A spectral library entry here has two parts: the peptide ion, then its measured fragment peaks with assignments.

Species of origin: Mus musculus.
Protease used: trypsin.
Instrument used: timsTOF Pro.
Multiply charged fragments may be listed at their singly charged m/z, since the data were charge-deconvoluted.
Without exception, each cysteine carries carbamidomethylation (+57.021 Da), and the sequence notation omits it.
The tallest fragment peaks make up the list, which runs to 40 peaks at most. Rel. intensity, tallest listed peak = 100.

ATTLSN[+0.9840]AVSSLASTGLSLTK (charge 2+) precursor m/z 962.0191
257.135 20
298.145 22
358.202 20
369.210 46 b4-H2O
387.181 22
387.221 31 b4
438.233 19
448.274 29 y4
456.244 55 b5-H2O
474.260 39 b5
485.244 32
488.237 19
501.264 26
601.348 19 y6-NH3
618.377 55 y6
642.307 91 b7-H2O
646.306 19
660.321 44 b7
719.422 36 y7
741.379 42 b8-H2O
742.396 22
759.388 43 b8
768.915 24 y16++
769.401 32
806.454 61 y8
825.459 29 y17++
877.493 100 y9
915.440 21 b10-H2O
953.033 30
953.517 26 precursor-NH3++
990.570 35 y10
991.590 19
1078.623 47
1164.639 86 y12
1263.722 38 y13
1264.708 27
1518.795 40 y16-H2O
1651.900 20
1889.000 26
1923.034 54
How sure: 0.95